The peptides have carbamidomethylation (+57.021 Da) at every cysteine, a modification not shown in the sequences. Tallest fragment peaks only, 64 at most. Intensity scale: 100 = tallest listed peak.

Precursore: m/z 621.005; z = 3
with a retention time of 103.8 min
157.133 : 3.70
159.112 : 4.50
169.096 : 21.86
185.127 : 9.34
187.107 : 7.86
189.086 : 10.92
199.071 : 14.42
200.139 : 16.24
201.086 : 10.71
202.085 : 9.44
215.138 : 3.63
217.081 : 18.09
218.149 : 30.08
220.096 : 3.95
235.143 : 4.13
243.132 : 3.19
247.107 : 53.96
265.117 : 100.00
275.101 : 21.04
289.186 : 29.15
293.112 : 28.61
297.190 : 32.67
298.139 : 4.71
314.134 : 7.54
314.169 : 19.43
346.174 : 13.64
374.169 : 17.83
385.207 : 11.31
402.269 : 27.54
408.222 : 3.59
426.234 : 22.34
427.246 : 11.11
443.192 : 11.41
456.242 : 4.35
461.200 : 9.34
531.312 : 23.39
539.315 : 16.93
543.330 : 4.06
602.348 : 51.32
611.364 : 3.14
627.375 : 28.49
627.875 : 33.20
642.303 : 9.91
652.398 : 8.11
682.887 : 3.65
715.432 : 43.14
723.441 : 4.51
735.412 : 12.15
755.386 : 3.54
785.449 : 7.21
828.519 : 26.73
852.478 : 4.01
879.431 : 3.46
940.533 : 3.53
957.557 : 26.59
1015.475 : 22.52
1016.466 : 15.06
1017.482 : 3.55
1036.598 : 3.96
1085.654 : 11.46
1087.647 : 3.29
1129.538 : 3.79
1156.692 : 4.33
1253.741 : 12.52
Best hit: EYVSEPAKQ[Deamidated]LLAELAAK (confident, 99%)
PTMs: deamidation on Q9 | Calculated mass: 1859.9880 Da | Bonds covered: 13 of 16 | Neutral mass: 1859.993 Da | Stretches of unproven order: E1-Y2, S4-E5, A16-K17
Identified fragments:
157.133 : 3.70 "internal LA-CO"
159.112 : 4.50 "internal VS-CO"
169.096 : 21.86 "internal PA"
185.127 : 9.34 "internal LA"
187.107 : 7.86 "internal VS"
189.086 : 10.92 "internal SE-CO"
199.071 : 14.42 "internal SE-H2O"
200.139 : 16.24 "y2-H2O"
201.086 : 10.71 "internal AE"
202.085 : 9.44 "unassigned"
215.138 : 3.63 "internal Q[Deamidated]L-CO"
217.081 : 18.09 "internal SE"
218.149 : 30.08 "y2"
220.096 : 3.95 "unassigned"
235.143 : 4.13 "unassigned"
243.132 : 3.19 "internal Q[Deamidated]L"
247.107 : 53.96 "unassigned"
265.117 : 100.00 "a2"
275.101 : 21.04 "b2-H2O"
289.186 : 29.15 "y3"
293.112 : 28.61 "b2"
297.190 : 32.67 "internal PAK"
298.139 : 4.71 "internal EPA"
314.134 : 7.54 "internal SEP"
314.169 : 19.43 "internal LAE"
346.174 : 13.64 "unassigned"
374.169 : 17.83 "b3-H2O"
385.207 : 11.31 "internal AELA"
402.269 : 27.54 "y4"
408.222 : 3.59 "unassigned"
426.234 : 22.34 "internal EPAK"
427.246 : 11.11 "unassigned"
443.192 : 11.41 "unassigned"
456.242 : 4.35 "unassigned"
461.200 : 9.34 "b4-H2O"
531.312 : 23.39 "y5"
539.315 : 16.93 "internal PAKQ[Deamidated]L"
543.330 : 4.06 "y10 2+"
602.348 : 51.32 "y6"
611.364 : 3.14 "unassigned"
627.375 : 28.49 "y12 2+"
627.875 : 33.20 "y12 2+ M+1"
642.303 : 9.91 "unassigned"
652.398 : 8.11 "internal PAKQ[Deamidated]LL"
682.887 : 3.65 "y13-H2O 2+"
715.432 : 43.14 "y7"
723.441 : 4.51 "unassigned"
735.412 : 12.15 "y14 2+"
755.386 : 3.54 "unassigned"
785.449 : 7.21 "unassigned"
828.519 : 26.73 "y8"
852.478 : 4.01 "unassigned"
879.431 : 3.46 "unassigned"
940.533 : 3.53 "y9-NH3"
957.557 : 26.59 "y9"
1015.475 : 22.52 "b9-H2O"
1016.466 : 15.06 "unassigned"
1017.482 : 3.55 "unassigned"
1036.598 : 3.96 "unassigned"
1085.654 : 11.46 "y10"
1087.647 : 3.29 "unassigned"
1129.538 : 3.79 "b10-NH3"
1156.692 : 4.33 "y11"
1253.741 : 12.52 "y12"

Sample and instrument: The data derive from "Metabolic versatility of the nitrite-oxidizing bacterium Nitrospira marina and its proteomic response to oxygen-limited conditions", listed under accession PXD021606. The sample is from Nitrospira marina Nb-295. Recorded for this sample: strain: Nb-295; material: cells. The proteins underwent trypsin digestion. Mass spectrometer: Q Exactive.